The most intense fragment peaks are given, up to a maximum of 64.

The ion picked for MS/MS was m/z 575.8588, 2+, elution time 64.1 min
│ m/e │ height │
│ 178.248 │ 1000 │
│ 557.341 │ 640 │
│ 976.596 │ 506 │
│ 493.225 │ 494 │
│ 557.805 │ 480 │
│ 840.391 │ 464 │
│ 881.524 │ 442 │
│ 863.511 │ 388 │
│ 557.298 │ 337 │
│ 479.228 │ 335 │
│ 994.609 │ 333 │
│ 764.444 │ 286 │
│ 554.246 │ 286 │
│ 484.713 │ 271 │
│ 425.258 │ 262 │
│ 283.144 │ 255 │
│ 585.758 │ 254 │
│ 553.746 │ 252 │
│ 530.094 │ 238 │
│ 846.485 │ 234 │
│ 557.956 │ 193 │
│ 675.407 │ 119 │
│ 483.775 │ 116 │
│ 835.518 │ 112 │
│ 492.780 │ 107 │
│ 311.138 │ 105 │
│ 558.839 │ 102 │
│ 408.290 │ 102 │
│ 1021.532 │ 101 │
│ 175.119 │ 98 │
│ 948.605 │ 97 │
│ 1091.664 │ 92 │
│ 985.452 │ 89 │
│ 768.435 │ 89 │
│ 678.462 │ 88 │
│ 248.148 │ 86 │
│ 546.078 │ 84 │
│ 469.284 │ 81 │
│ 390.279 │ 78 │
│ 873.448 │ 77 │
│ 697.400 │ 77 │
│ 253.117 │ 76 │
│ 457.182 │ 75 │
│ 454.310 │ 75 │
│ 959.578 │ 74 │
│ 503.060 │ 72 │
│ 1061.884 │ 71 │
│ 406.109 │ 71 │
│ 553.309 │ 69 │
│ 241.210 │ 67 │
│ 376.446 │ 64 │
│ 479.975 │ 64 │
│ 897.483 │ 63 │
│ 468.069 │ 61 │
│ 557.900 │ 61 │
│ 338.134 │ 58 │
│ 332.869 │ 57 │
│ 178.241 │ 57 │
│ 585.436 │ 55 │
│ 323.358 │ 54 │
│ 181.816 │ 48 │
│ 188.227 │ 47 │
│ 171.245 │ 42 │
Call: RLIAYFVLR
Confidence: secure
Theoretical neutral mass: 1149.7022 Da
Precursor mass error: +0.7 ppm
Bonds covered: 7 of 8
Taxon: Homo sapiens
Neutral mass: 1149.703 Da
Order not shown by the fragments: Y5-F6
Labelled peaks:
175.119 y(1)
454.310 b(4)
697.400 y(5)
764.444 b(6)
768.435 y(6)
835.518 a(7)
846.485 b(7)-NH3
863.511 b(7)
881.524 y(7)
948.605 a(8)
959.578 b(8)-NH3
976.596 b(8)
994.609 y(8)

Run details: Source species: Homo sapiens. Sample conditions: material: CD34-enriched hematopoietic progenitor cells from mobilized blood; clinical group: benign (no hematological malignancy); extract: HLA class I peptides (W6/32 immunoaffinity); method: nano-LC-MS/MS, Orbitrap Fusion Lumos, CID, positive. Protease treatment was omitted before the peptides were measured. Frag. method: CID.